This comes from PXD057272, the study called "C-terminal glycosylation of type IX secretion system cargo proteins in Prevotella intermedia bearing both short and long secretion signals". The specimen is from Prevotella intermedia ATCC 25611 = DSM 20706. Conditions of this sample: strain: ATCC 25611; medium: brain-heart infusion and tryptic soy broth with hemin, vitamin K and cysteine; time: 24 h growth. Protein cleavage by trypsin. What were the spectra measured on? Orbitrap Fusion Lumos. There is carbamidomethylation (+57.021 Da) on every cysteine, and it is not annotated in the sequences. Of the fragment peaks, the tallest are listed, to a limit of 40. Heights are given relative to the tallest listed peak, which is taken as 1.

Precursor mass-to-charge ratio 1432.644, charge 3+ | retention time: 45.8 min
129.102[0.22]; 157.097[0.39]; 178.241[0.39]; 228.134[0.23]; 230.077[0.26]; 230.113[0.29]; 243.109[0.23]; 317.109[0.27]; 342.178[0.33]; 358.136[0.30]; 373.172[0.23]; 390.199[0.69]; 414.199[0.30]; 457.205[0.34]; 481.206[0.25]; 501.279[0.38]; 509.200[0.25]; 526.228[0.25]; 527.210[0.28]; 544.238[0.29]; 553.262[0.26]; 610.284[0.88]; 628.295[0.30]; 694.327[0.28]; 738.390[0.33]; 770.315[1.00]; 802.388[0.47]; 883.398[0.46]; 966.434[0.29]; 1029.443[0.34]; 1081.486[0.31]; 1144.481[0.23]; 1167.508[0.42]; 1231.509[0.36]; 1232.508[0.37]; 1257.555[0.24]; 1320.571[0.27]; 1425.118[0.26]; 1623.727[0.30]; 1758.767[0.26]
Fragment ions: 390.199 [y3 +NEK] | 553.262 [y4 +Y] | 610.284 [y5 +G] | 770.315 [y6 +C] | 883.398 [y7 +L] | 1144.481 [y9 +NM(+15.99)] | 1231.509 [y10 +S] | 157.097 [b2 +VG] | 228.134 [b3 +A] | 342.178 [b4 +N] | 457.205 [b5 +D] | 544.238 [b6 +S] | 373.172 [y3-NH3] | 966.434 [y8-CH4SO] | 1167.508 [y10-CH4SO] | 526.228 [b6-H2O] | 527.210 [b6-NH3] | 129.102 [a2] | 230.077 [ND internal] | 243.109 [GAN internal] | 317.109 [NDS internal] | 358.136 [GAND internal] | 414.199 [PTSQ internal] | 628.295 [PTSQVD internal] | 1232.508 [y10 isotope]
Candidates, best first:
#1 VGANDSPTSQVDNDNKYWIAQGQAMFNLSNM(+15.99)LCGYNEK (confidence 0.90)
PTMs: oxidation on M31 | Formula: C182H275N51O64S3 | Calculated mass: 4294.8994 Da | Backbone bonds with an ion: 12 of 37 | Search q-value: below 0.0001 | Residues whose order the peaks leave open: V1-G2, P7-L28, N30-M31, N36-K38